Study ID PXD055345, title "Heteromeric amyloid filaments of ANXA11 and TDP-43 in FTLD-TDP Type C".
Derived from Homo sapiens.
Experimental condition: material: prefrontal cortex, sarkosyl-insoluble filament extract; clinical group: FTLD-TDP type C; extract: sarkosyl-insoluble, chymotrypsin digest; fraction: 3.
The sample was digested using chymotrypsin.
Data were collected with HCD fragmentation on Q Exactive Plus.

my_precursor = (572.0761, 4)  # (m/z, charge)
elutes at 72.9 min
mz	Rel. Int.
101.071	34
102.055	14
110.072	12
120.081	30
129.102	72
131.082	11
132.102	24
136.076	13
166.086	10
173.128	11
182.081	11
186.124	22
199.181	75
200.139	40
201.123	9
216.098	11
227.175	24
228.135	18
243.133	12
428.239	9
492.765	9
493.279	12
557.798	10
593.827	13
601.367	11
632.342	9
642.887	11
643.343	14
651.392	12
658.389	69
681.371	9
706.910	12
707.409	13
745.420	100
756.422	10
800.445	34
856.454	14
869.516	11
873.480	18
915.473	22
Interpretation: IIGKGGETIKSISQQSGARIEL
Reliability: 90%
Runners-up: none in contention
Mods: none
Formula: C98H173N29O33
Species: Homo sapiens
Order not shown by the fragments: G3-T8, K10-S13, A18-E21
Peak identities: 132.10 = y1 | 601.37 = y5 | 658.39 = y6 | 745.42 = y7 | 873.48 = y8 | 227.18 = b2 | 756.42 = b8 | 869.52 = b9 | 642.89 = b13^2 | 706.91 = b14^2 | 243.13 = y2-18 | 856.45 = y8-17 | 428.24 = y8-18^2 | 199.18 = a2 | 173.13 = internal-SI-28 | 186.12 = internal-GK | 201.12 = internal-SI | 216.10 = internal-SQ | 101.07 = immonium Q | 102.06 = immonium E | 707.41 = b14^2 isotope